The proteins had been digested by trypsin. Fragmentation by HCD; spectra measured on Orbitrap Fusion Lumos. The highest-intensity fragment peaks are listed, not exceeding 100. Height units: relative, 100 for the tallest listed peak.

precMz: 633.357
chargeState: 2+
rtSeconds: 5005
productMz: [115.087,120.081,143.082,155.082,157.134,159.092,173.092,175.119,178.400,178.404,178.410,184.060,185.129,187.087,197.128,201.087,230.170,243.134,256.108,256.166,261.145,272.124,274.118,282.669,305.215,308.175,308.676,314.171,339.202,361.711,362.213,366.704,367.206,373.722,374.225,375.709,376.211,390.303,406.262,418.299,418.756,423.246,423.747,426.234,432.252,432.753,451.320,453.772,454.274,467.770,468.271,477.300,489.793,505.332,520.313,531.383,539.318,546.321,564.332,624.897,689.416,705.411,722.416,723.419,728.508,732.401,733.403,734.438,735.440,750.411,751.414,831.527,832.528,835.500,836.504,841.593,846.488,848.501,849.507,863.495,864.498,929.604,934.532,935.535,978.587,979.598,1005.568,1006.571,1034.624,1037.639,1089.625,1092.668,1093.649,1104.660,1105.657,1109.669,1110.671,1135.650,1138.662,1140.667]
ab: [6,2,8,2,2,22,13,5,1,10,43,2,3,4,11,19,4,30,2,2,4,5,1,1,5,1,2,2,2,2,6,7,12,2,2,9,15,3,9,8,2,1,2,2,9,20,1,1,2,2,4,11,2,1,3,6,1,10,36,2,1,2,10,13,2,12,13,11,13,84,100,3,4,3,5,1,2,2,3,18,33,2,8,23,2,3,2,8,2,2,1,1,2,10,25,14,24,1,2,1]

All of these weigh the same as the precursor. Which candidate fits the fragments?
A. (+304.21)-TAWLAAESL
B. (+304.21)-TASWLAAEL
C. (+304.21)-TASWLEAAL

It's B: (+304.21)-TASWLAAEL.

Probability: 99%
Explained peaks:
m/z 159.092: immonium W
m/z 243.134: y2-H2O
m/z 256.166: internal-LAA
m/z 261.145: y2
m/z 272.124: internal-AAE
m/z 305.215: intact tag
m/z 314.171: y3-H2O
m/z 406.262: b1
m/z 477.300: b2
m/z 546.321: b3-H2O
m/z 564.332: b3
m/z 722.416: a4
m/z 732.401: b4-H2O
m/z 750.411: b4
m/z 835.500: a5
m/z 863.495: b5
m/z 934.532: b6
m/z 1005.568: b7